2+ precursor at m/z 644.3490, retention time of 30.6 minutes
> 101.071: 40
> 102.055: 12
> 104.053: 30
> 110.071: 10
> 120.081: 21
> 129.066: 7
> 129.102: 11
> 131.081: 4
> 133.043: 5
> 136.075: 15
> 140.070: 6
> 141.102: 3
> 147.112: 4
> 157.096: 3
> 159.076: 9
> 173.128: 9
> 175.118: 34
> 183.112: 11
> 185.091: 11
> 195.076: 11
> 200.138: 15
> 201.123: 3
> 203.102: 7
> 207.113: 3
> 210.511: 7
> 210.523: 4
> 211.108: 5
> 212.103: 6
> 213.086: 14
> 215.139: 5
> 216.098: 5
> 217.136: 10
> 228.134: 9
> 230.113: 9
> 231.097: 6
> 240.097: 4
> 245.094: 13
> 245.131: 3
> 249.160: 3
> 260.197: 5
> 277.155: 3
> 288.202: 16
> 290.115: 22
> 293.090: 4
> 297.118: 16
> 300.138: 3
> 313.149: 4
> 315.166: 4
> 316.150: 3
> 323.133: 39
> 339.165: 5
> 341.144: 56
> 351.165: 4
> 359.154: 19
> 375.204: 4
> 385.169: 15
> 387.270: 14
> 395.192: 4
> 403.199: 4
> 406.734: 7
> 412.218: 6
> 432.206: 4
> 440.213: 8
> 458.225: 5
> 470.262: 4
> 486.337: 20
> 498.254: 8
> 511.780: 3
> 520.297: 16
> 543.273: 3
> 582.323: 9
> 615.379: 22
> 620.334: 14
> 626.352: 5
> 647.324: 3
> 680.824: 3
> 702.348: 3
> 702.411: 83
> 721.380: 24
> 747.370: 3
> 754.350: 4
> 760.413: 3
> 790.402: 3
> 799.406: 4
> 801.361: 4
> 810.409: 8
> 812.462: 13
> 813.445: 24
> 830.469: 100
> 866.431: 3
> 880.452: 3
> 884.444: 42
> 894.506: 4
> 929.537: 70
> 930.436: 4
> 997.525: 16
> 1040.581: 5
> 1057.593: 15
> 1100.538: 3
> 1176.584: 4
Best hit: ETQVQSEVVLR
Confidence: confident
Alternatives: none in contention
Mods: none
Monoisotopic mass: 1286.6830 Da
Share of listed intensity explained: 54%
Bonds covered: 9 of 10
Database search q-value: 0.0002
Protein match: Trichohyalin-like isoform X1 (LOC116302381, A0A6P8IMA5)
Position in protein: 972-982
Neutral mass: 1286.683 Da
Assigned peaks:
- y1, 175.118
- y2, 288.202
- y3, 387.270
- y4, 486.337
- y5, 615.379
- y6, 702.411
- y7, 830.469
- y8, 929.537
- y9, 1057.593
- b2, 231.097
- b3, 359.154
- b4, 458.225
- y7-H2O, 812.462
- y7-NH3, 813.445
- y7-H2O++, 406.734
- y9-H2O++, 520.297
- b2-H2O, 213.086
- b3-H2O, 341.144
- b4-H2O, 440.213
- a1, 102.055
- a2, 203.102
- int QV-CO, 200.138
- int TQ-H2O, 212.103
- int QS, 216.098
- int QV, 228.134
- int TQ, 230.113
- int VQS, 315.166
- int SEV, 316.150
- Q immonium, 101.071

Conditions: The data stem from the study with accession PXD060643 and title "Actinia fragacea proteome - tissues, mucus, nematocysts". Sample source (organism): Actinia fragacea. Conditions of this sample: extract: SDT buffer protein extract, trypsin digest. Protease for the digest: trypsin. Spectra from Q Exactive HF.